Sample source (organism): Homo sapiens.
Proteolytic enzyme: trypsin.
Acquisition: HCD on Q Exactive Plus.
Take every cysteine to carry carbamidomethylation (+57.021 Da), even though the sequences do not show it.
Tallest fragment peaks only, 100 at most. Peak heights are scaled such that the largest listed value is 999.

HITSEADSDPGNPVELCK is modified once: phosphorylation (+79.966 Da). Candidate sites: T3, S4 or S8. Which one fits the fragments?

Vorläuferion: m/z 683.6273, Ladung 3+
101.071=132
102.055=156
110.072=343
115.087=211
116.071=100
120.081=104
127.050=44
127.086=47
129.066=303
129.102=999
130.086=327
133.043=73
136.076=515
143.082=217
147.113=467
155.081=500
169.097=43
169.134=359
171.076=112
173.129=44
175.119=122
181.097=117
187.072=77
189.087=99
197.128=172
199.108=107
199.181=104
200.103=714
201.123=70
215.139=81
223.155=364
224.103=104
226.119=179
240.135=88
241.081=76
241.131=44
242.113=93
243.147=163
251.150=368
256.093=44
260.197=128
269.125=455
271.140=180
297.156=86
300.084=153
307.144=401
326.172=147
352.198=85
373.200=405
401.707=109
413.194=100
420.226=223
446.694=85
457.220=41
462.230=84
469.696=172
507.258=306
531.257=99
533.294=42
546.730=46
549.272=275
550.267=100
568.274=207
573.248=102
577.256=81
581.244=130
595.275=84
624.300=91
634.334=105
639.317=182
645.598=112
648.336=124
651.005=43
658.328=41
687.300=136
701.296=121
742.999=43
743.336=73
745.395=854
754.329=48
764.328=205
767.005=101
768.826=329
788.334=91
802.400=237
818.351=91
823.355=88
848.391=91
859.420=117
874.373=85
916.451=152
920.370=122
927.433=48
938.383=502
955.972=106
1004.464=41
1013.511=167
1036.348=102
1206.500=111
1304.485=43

HITSEADS(ph)DPGNPVELCK, modified at S8. The ion evidence from b5+ at 568.274, b6+ at 639.317 and b7+ at 754.329 matches a modified S8 and not a modification on S4. The site that agrees with b3+ at 352.198, b5+ at 568.274 and b6+ at 639.317 is S8 and not T3.

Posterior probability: 99%
Marked peaks: 147.113 y1+ +K, 307.144 y2+ +C, 420.226 y3+ +L, 549.272 y4+ +E, 648.336 y5+ +V, 745.395 y6+ +P, 373.200 y6++, 859.420 y7+ +N, 916.451 y8+ +G, 1013.511 y9+ +P, 507.258 y9++, 251.150 b2+ +HI, 352.198 b3+ +T, 568.274 b5+ +SE, 639.317 b6+ +A, 754.329 b7+ +D, 1036.348 b9+ +S(ph)D, 1304.485 b12+ +PGN, 129.102 y1-H2O+, 130.086 y1-NH3+, 531.257 y4-H2O+, 550.267 b5-H2O+, 823.355 b8-H3PO4+, 938.383 b9-H3PO4+, 469.696 b9-H3PO4++, 546.730 b11-H3PO4++, 1206.500 b12-H3PO4+, 223.155 a2+, 269.125 internal PGN, 326.172 internal PVE, 102.055 imm E, 110.072 imm H, 133.043 imm C(cam)